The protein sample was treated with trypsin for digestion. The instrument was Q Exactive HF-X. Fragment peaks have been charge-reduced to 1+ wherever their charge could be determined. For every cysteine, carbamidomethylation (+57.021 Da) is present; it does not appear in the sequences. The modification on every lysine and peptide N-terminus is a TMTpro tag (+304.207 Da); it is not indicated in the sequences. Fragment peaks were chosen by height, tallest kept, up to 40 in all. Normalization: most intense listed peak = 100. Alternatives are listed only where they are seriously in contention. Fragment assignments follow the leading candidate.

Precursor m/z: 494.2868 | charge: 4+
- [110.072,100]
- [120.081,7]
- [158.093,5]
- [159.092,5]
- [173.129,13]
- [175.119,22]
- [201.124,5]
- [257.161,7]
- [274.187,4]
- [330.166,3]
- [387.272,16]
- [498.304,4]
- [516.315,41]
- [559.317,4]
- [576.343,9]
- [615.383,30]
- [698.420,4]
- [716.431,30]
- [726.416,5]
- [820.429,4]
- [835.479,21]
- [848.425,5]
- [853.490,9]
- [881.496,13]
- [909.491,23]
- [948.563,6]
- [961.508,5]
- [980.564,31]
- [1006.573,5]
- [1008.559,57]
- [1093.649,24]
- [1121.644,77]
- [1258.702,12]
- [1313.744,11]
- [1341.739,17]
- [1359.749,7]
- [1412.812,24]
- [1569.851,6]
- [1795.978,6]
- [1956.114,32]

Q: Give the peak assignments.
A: y1 +R (175.119), y2 +V (274.187), y3 +L (387.272), y4 +E (516.315), y5 +V (615.383), y6 +T (716.431), y7 +H (853.490), b2 +RD (576.343), b4 +WF (909.491), b5 +V (1008.559), b6 +L (1121.644), b7 +H (1258.702), b8 +T (1359.749), y1-NH3 (158.093), y2-NH3 (257.161), y4-H2O (498.304), y6-H2O (698.420), y7-H2O (835.479), y8-H2O (948.563), b2-NH3 (559.317), b8-H2O (1341.739), b10-H2O (1569.851), a4 (881.496), a5 (980.564), a6 (1093.649), int(TV-CO) (173.129), int(TV) (201.124), int(TVE) (330.166), imm(H) (110.072), imm(F) (120.081), imm(W) (159.092)

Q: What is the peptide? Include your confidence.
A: RDWFVLHTVELVR [very strong, 99%]